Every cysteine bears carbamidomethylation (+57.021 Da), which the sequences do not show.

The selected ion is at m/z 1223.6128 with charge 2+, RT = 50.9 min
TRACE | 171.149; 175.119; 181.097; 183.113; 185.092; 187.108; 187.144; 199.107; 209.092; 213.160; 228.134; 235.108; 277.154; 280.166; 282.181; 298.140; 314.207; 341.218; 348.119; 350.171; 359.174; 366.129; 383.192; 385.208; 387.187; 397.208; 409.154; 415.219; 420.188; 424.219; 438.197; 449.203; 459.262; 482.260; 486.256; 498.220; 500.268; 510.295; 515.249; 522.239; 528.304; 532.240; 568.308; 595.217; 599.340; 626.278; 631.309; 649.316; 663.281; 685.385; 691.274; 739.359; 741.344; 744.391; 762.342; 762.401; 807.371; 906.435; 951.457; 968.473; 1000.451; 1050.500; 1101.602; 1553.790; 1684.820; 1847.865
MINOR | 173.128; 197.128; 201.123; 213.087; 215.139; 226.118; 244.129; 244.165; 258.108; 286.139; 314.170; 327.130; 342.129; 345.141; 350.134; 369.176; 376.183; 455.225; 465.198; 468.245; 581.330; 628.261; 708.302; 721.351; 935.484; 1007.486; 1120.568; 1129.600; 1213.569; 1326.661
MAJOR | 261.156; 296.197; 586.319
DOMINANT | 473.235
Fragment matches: 173.128 (internal TV-CO); 183.113 (internal TV-H2O); 185.092 (internal PD-CO); 187.144 (a2); 197.128 (b2-H2O); 201.123 (internal TV); 213.087 (internal PD); 213.160 (internal VI); 215.139 (b2); 228.134 (internal NI); 235.108 (internal AY); 244.129 (y2-NH3); 261.156 (y2); 277.154 (internal IY); 286.139 (internal VDA); 296.197 (b3-H2O); 314.170 (internal VVD); 314.207 (b3); 327.130 (internal PDN); 341.218 (internal NII); 348.119 (internal YDS-H2O); 350.134 (internal DAY); 350.171 (internal SYV); 359.174 (internal MNI); 366.129 (internal YDS); 376.183 (y3); 385.208 (internal VVDA); 409.154 (internal YMN); 415.219 (internal TVVD); 449.203 (internal VDAY); 455.225 (y4-H2O); 465.198 (internal DSYV); 473.235 (y4); 510.295 (b5-H2O); 522.239 (internal YMNI); 528.304 (b5); 568.308 (y5-H2O); 581.330 (b6-H2O); 586.319 (y5); 599.340 (b6); 685.385 (y6); 744.391 (b7-H2O); 762.401 (b7); 935.484 (y8); 951.457 (y16-NH3^2); 1007.486 (b9); 1050.500 (y9); 1120.568 (b10); 1213.569 (y10); 1326.661 (y11); 1553.790 (y13); 1684.820 (y14)
Best candidate: ITVVDAYMNIIYDSYVIPDNK
Reliability: 99%
Theoretical neutral mass: 2445.2138 Da
Precursor mass error: -1.1 ppm
Matched intensity: 71%
Cleavages seen: 16 of 20
Protein match: Exoribonuclease, putative (PF3D7_1337300, A0A5K1K8K9)
Protein positions: 484-504
Precursor neutral mass: 2445.211 Da
Order taken from the database: I1-T2, V4-D5, S14-Y15, N20-K21

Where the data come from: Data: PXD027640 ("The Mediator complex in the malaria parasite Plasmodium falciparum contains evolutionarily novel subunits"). Sampled organism(s): Plasmodium falciparum 3D7. Recorded for this sample: strain: 3D7; genotype: PfMed31 HA-tagged; treatment: bait: PfMed31-HA. The proteins were cleaved with trypsin. Mass spectrometer: Q Exactive.